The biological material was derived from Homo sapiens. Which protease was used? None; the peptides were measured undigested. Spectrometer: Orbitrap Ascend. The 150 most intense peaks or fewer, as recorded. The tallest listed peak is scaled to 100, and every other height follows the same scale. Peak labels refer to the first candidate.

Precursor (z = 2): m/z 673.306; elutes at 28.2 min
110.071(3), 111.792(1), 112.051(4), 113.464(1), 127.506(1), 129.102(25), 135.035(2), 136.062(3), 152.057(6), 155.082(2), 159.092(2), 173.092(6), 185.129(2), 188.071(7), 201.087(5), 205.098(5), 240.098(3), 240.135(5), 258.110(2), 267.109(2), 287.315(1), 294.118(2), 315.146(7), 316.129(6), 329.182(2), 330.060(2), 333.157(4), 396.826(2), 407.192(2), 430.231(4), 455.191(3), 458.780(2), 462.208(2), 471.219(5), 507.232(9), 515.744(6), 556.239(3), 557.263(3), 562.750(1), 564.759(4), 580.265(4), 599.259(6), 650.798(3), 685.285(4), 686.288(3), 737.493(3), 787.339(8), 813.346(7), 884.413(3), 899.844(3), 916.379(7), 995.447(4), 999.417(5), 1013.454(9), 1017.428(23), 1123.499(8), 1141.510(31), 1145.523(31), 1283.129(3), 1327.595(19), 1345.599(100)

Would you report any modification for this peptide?
No, none to report.

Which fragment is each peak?
205.098 -> y1 +W | 333.157 -> y2 +Q | 599.259 -> y4 +HE | 787.339 -> y6 +TS | 916.379 -> y7 +E | 1017.428 -> y8 +T | 1145.523 -> y9 +K | 201.087 -> b2 +AE | 329.182 -> b3 +K | 430.231 -> b4 +T | 884.413 -> b8 | 1013.454 -> b9 +E | 507.232 -> b9++ | 1141.510 -> b10 +Q | 315.146 -> y2-H2O | 316.129 -> y2-NH3 | 999.417 -> y8-H2O | 995.447 -> b9-H2O | 1123.499 -> b10-H2O | 562.750 -> b10-NH3++ | 173.092 -> a2 | 1345.599 -> precursor | 240.098 -> EQ-H2O internal | 258.110 -> EQ internal | 267.109 -> HE internal | 455.191 -> ETSH internal | 110.071 -> immonium H | 159.092 -> immonium W

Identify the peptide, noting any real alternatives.
AEKTETSHEQW
Confidence: 0.99

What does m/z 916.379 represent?
The peak at m/z 916.379 is y7: the last 7 residues (ETSHEQW), charge 1+.

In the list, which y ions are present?
y1, y2, y4, y6, y7, y8 and y9.

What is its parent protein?
Filamin A-interacting protein 1-like (FILIP1L, Q4L180), residues 690 to 700.

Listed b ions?
b2, b3, b4, b8, b9 and b10.